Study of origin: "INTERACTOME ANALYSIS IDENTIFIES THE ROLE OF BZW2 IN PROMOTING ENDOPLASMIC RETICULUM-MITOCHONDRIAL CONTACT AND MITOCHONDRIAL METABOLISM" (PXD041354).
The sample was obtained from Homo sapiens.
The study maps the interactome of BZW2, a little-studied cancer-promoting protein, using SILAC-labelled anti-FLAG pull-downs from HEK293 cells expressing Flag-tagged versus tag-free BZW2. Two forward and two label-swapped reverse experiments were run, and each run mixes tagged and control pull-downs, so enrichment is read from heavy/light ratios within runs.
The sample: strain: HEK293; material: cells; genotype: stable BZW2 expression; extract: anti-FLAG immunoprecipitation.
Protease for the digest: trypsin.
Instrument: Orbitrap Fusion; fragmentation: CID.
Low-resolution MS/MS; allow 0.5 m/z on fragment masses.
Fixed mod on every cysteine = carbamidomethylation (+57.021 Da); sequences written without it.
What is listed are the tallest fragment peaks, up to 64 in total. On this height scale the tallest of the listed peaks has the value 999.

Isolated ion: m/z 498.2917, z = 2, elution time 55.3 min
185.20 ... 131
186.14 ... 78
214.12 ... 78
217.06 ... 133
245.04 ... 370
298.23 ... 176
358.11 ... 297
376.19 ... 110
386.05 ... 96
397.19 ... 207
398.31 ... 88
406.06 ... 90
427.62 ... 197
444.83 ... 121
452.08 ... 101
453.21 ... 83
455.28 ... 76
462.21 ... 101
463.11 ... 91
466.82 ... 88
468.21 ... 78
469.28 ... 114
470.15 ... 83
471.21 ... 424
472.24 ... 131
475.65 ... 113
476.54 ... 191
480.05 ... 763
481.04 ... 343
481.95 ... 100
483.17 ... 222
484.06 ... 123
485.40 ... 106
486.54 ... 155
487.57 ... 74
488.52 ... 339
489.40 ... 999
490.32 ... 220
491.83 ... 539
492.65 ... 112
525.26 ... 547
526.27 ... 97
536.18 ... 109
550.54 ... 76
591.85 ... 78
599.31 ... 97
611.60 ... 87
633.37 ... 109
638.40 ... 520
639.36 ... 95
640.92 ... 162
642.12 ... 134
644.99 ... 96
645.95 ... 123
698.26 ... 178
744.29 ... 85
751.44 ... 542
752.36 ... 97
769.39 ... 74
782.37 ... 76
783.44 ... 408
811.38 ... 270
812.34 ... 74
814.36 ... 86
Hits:
* DELLQVLR[+10.0083] 99%
Theoretical neutral mass: 994.5687 Da; Precursor mass error: +0.2 ppm; Cleavages seen: 6 of 7; Protein: Calcineurin B homologous protein 1 (CHP1, Q99653); Protein positions: 133-140; Precursor neutral mass: 994.569 Da
Peaks accounted for:
185.20 ... 131 = y1+
186.14 ... 78 = n/a
214.12 ... 78 = n/a
217.06 ... 133 = a2+
245.04 ... 370 = b2+
298.23 ... 176 = y2+
358.11 ... 297 = b3+
376.19 ... 110 = y6++
386.05 ... 96 = n/a
397.19 ... 207 = y3+
398.31 ... 88 = n/a
406.06 ... 90 = n/a
427.62 ... 197 = n/a
444.83 ... 121 = n/a
452.08 ... 101 = n/a
453.21 ... 83 = n/a
455.28 ... 76 = n/a
462.21 ... 101 = n/a
463.11 ... 91 = n/a
466.82 ... 88 = n/a
468.21 ... 78 = n/a
469.28 ... 114 = n/a
470.15 ... 83 = n/a
471.21 ... 424 = b4+
472.24 ... 131 = b4+ iso1
475.65 ... 113 = n/a
476.54 ... 191 = n/a
480.05 ... 763 = n/a
481.04 ... 343 = n/a
481.95 ... 100 = n/a
483.17 ... 222 = n/a
484.06 ... 123 = n/a
485.40 ... 106 = n/a
486.54 ... 155 = n/a
487.57 ... 74 = n/a
488.52 ... 339 = n/a
489.40 ... 999 = prec-H2O++
490.32 ... 220 = n/a
491.83 ... 539 = n/a
492.65 ... 112 = n/a
525.26 ... 547 = y4+
526.27 ... 97 = y4+ iso1
536.18 ... 109 = n/a
550.54 ... 76 = n/a
591.85 ... 78 = n/a
599.31 ... 97 = b5+
611.60 ... 87 = n/a
633.37 ... 109 = n/a
638.40 ... 520 = y5+
639.36 ... 95 = y5+ iso1
640.92 ... 162 = n/a
642.12 ... 134 = n/a
644.99 ... 96 = n/a
645.95 ... 123 = n/a
698.26 ... 178 = b6+
744.29 ... 85 = n/a
751.44 ... 542 = y6+
752.36 ... 97 = y6+ iso1
769.39 ... 74 = n/a
782.37 ... 76 = n/a
783.44 ... 408 = n/a
811.38 ... 270 = b7+
812.34 ... 74 = b7+ iso1
814.36 ... 86 = n/a